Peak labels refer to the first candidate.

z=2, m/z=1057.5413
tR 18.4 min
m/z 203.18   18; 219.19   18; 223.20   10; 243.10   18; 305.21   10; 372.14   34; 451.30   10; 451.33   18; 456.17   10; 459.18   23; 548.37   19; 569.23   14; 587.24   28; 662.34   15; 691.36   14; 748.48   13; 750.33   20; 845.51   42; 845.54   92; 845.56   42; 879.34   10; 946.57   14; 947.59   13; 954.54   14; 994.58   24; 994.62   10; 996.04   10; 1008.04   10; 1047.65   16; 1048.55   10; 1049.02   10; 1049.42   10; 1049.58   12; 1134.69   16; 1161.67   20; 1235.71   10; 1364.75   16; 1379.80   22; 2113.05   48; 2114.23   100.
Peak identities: 748.48 (y4) | 845.54 (y5 +P) | 1047.65 (y7 +TT) | 1134.69 (y8 +S) | 1235.71 (y9 +T) | 1364.75 (y10 +E) | 243.10 (b2 +[Acetyl]-AE) | 372.14 (b3 +E) | 459.18 (b4 +S) | 587.24 (b5 +Q) | 879.34 (b7 +YE) | 569.23 (b5-18) | 1049.42 (b9-18) | 1049.02 (parent-17^2)
Sequence: [Acetyl]-AEESQYETSTTPPSLK[iTRAQ8plex] 99%
PTMs: acetylation on the N-terminus and an iTRAQ 8-plex tag on K16
Monoisotopic mass: 2113.0370 Da
Bonds covered: 10 of 15
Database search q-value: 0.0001

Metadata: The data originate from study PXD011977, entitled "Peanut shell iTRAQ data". organism=Arachis hypogaea. The sample: run type: fraction series; material: shell; extract: high-pH reversed-phase peptide fraction; itraq channels: mixed treatment conditions. Proteolysis: trypsin. Instrument: TripleTOF 5600.